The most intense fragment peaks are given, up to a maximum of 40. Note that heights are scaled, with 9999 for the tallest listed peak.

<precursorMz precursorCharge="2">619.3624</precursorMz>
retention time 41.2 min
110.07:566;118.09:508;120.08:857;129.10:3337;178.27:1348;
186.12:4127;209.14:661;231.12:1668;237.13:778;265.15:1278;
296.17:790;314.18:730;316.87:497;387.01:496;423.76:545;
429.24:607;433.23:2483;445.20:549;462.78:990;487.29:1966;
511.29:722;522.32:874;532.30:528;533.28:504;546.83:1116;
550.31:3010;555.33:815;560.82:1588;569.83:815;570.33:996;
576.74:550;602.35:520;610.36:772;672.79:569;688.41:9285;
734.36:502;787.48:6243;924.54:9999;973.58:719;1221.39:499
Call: GAGKHVPRAVFV
Probability: 99%
Modifications: none
Molecular formula: C57H92N18O13
Precursor error: +0.9 ppm
Backbone bonds with an ion: 6 of 11
Annotation: y1 (118.09) | y2 (265.15) | y6 (688.41) | y7 (787.48) | y8 (924.54) | y8++ (462.78) | y10++ (555.33) | b4 (314.18) | b6 (550.31) | b10++ (487.29) | b11++ (560.82) | b4-H2O (296.17) | b5-H2O (433.23) | b6-H2O (532.30) | b6-NH3 (533.28) | b9-NH3++ (429.24) | a6 (522.32) | precursor-H2O++ (610.36) | internal GK (186.12) | internal HV-CO (209.14) | internal HV (237.13) | imm. H (110.07) | imm. F (120.08)

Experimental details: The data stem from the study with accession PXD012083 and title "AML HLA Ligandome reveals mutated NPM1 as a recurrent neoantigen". Origin (species): Homo sapiens. The sample: clinical group: acute myeloid leukemia; extract: HLA-bound peptides (immunoprecipitation). The experiment did not involve protease digestion of the sample. The experiment used HCD for fragmentation.